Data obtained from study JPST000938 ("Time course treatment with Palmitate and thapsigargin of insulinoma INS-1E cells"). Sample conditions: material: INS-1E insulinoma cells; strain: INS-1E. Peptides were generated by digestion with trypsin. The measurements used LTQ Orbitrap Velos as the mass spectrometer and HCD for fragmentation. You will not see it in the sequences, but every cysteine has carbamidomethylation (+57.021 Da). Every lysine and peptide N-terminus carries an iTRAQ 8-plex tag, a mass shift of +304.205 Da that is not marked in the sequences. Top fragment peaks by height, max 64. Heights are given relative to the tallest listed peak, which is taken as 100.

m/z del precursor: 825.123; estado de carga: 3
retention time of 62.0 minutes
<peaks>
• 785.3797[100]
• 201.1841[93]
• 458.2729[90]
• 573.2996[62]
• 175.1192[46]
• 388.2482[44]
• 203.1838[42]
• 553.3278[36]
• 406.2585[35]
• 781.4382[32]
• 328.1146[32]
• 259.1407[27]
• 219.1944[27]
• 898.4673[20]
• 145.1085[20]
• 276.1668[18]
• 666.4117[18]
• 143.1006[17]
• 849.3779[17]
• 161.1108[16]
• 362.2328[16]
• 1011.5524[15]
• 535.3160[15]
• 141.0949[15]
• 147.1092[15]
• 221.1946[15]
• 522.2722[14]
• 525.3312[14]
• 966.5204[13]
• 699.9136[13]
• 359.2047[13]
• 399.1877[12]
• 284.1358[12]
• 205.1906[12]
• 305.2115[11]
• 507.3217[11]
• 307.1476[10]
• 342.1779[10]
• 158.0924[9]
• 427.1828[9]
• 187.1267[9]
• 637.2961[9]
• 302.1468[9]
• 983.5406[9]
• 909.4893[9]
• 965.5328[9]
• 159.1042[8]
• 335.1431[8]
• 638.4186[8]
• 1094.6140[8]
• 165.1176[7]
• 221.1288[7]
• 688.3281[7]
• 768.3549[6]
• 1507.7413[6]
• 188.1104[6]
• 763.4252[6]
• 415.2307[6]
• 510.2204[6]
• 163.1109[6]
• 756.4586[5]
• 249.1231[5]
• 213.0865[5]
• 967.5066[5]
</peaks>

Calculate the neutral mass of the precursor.
Neutral mass = 3 × (m/z − 1.00728) = 2472.347 Da.

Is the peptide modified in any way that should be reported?
Yes, the peptide carries oxidation on M14.

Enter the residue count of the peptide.
16 residues long.

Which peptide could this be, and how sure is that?
TFIDQGKLIPDDVM[+15.9949]TR
ID confidence: secure, 99%

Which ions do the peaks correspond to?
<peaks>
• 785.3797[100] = y7-CH4SO
• 201.1841[93] = unknown
• 458.2729[90] = y4-CH4SO
• 573.2996[62] = y5-CH4SO
• 175.1192[46] = y1
• 388.2482[44] = unknown
• 203.1838[42] = unknown
• 553.3278[36] = b2
• 406.2585[35] = b1
• 781.4382[32] = b4
• 328.1146[32] = PDD internal
• 259.1407[27] = y2-NH3
• 219.1944[27] = unknown
• 898.4673[20] = y8-CH4SO
• 145.1085[20] = unknown
• 276.1668[18] = y2
• 666.4117[18] = b3
• 143.1006[17] = unknown
• 849.3779[17] = y7
• 161.1108[16] = unknown
• 362.2328[16] = unknown
• 1011.5524[15] = y9-CH4SO
• 535.3160[15] = b2-H2O
• 141.0949[15] = unknown
• 147.1092[15] = unknown
• 221.1946[15] = unknown
• 522.2722[14] = y4
• 525.3312[14] = a2
• 966.5204[13] = b6
• 699.9136[13] = b7++
• 359.2047[13] = y3-CH4SO
• 399.1877[12] = unknown
• 284.1358[12] = unknown
• 205.1906[12] = unknown
• 305.2115[11] = tag ion
• 507.3217[11] = unknown
• 307.1476[10] = unknown
• 342.1779[10] = unknown
• 158.0924[9] = y1-NH3
• 427.1828[9] = PDDV internal
• 187.1267[9] = unknown
• 637.2961[9] = y5
• 302.1468[9] = unknown
• 983.5406[9] = unknown
• 909.4893[9] = b5
• 965.5328[9] = unknown
• 159.1042[8] = unknown
• 335.1431[8] = unknown
• 638.4186[8] = a3
• 1094.6140[8] = unknown
• 165.1176[7] = unknown
• 221.1288[7] = unknown
• 688.3281[7] = y6-CH4SO
• 768.3549[6] = unknown
• 1507.7413[6] = unknown
• 188.1104[6] = unknown
• 763.4252[6] = b4-H2O
• 415.2307[6] = unknown
• 510.2204[6] = unknown
• 163.1109[6] = unknown
• 756.4586[5] = b8++
• 249.1231[5] = unknown
• 213.0865[5] = unknown
• 967.5066[5] = unknown
</peaks>

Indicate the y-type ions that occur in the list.
y1, y2, y4, y5 and y7.

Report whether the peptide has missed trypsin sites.
1 altogether: after K7.

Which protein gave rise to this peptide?
GTP:AMP phosphotransferase AK3, mitochondrial (Ak3, A0A8I6G902, Rattus norvegicus), residues 58 to 73.

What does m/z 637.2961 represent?
m/z 637.2961 is assigned as y5, that is, the last 5 residues (DVMTR), charge 1+.